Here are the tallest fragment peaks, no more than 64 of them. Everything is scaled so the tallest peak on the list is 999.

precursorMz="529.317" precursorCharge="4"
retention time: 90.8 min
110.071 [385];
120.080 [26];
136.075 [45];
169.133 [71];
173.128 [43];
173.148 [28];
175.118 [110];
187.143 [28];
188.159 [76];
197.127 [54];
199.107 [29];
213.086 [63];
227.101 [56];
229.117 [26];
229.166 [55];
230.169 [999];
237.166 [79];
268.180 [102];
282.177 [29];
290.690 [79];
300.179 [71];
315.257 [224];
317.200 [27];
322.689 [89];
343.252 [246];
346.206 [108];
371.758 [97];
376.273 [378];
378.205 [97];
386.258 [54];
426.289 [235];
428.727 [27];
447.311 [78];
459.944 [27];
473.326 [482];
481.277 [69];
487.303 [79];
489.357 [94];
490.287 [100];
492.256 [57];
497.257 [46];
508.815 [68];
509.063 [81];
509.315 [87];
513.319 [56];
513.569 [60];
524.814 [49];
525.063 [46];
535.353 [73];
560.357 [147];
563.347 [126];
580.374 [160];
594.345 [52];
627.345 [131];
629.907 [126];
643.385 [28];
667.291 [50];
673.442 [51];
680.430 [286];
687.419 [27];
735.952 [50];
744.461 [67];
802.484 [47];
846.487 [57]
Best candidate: [TMT6plex]-IM[Oxidation]HQTVK[TMT6plex]ELSPK[TMT6plex]
Confidence: very strong, 99%
Intensity explained: 69%
Cleavages seen: 11 of 11
Observed mass: 2113.239 Da
Order not shown by the fragments: none
Assigned peaks:
110.071 [385] imm. H;
120.080 [26] ?;
136.075 [45] ?;
169.133 [71] ?;
173.128 [43] ?;
173.148 [28] ?;
175.118 [110] ?;
187.143 [28] ?;
188.159 [76] ?;
197.127 [54] ?;
199.107 [29] ?;
213.086 [63] ?;
227.101 [56] ?;
229.117 [26] ?;
229.166 [55] ?;
230.169 [999] tag ion;
237.166 [79] y_2^2+;
268.180 [102] ?;
282.177 [29] ?;
290.690 [79] ?;
300.179 [71] ?;
315.257 [224] a_1;
317.200 [27] ?;
322.689 [89] ?;
343.252 [246] b_1;
346.206 [108] ?;
371.758 [97] ?;
376.273 [378] y_1;
378.205 [97] b_4^2+;
386.258 [54] ?;
426.289 [235] b_2-CH4SO;
428.727 [27] b_5^2+;
447.311 [78] ?;
459.944 [27] ?;
473.326 [482] y_2;
481.277 [69] b_8^3+;
487.303 [79] internal K[TMT6plex]E;
489.357 [94] ?;
490.287 [100] b_2;
492.256 [57] ?;
497.257 [46] ?;
508.815 [68] ?;
509.063 [81] ?;
509.315 [87] ?;
513.319 [56] prec-CH4SO^4+;
513.569 [60] prec-CH4SO^4+ isotope;
524.814 [49] prec-H2O^4+;
525.063 [46] prec-NH3^4+;
535.353 [73] ?;
560.357 [147] y_3;
563.347 [126] b_3-CH4SO;
580.374 [160] y_6^2+;
594.345 [52] ?;
627.345 [131] b_3;
629.907 [126] y_7^2+;
643.385 [28] ?;
667.291 [50] ?;
673.442 [51] y_4;
680.430 [286] y_8^2+;
687.419 [27] internal TVK[TMT6plex]E;
735.952 [50] y_9-NH3^2+;
744.461 [67] y_9^2+;
802.484 [47] y_5;
846.487 [57] ?

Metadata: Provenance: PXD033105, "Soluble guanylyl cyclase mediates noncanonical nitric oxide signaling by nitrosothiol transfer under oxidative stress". The study covers Mus musculus and Rattus norvegicus. Proteins were proteolysed with trypsin. The mass spectrometer used for acquisition was Q Exactive HF.